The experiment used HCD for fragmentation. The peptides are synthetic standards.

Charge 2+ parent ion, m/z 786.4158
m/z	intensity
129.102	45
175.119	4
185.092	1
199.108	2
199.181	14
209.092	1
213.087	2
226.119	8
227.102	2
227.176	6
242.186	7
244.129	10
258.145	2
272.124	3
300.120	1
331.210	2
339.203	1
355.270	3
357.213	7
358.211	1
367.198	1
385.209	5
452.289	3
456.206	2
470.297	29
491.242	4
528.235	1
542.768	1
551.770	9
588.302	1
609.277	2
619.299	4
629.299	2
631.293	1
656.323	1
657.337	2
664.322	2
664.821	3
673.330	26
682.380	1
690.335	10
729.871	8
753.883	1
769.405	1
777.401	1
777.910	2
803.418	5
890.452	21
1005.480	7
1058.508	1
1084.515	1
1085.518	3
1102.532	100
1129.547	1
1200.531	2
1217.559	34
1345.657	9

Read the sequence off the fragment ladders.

Precursor (2+) at m/z 786.4158: neutral mass 1570.817 Da.

y ladder from the C-terminus, baseline water + proton = 19.018:
y1 175.119: +156.101 = R
y? 331.210: +156.091 = a gap that may be R, or G + V (this step gives no order)
y? 491.242: +160.032 = C(+57.02)
y? 619.299: +128.057 = Q
y? 690.335: +71.036 = A
y? 803.418: +113.083 = L/I
y? 890.452: +87.034 = S
y? 1005.480: +115.028 = D
y? 1102.532: +97.052 = P
y? 1217.559: +115.027 = D
y? 1345.657: +128.098 = K
Gap between the last y ion and the whole peptide (MH+): 226.17 = maybe L/I + L/I

The b-ion series, read from the N-terminus, with a start of 1.007 (one proton):
b2 227.176: +226.169 = maybe L/I + L/I
b3 355.270: +128.094 = K
b4 470.297: +115.027 = D
b6 682.380: +212.083 = a gap that may be D + P (this step gives no order)
b7 769.405: +87.025 = S

These singly charged ions give only part of the sequence: [226.169 Da]KDPDSLAQC[Carbamidomethyl][156.091 Da]R. L stands for leucine or isoleucine, which have the same mass.

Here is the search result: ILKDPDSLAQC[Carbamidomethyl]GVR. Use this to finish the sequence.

226.169: IL, 226.168 by calculation
156.091: GV, 156.090 by calculation
The peptide's calculated mass is 1570.814 Da.

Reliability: near certain, 99%
Fragment assignments:
175.119 → y1
185.092 → internal-DP-CO
199.181 → a2
213.087 → internal-DP
227.176 → b2
242.186 → internal-LK
244.129 → internal-KD
300.120 → internal-PDS
331.210 → y3
355.270 → b3
357.213 → internal-LKD
385.209 → b7++
452.289 → b4-H2O
456.206 → internal-KDPD
470.297 → b4
491.242 → y4
542.768 → y10-H2O++
551.770 → y10++
619.299 → y5
664.322 → y12-H2O++
664.821 → y12-NH3++
673.330 → y12++
682.380 → b6
690.335 → y6
729.871 → y13++
769.405 → b7
803.418 → y7
890.452 → y8
1005.480 → y9
1084.515 → y10-H2O
1102.532 → y10
1200.531 → y11-NH3
1217.559 → y11
1345.657 → y12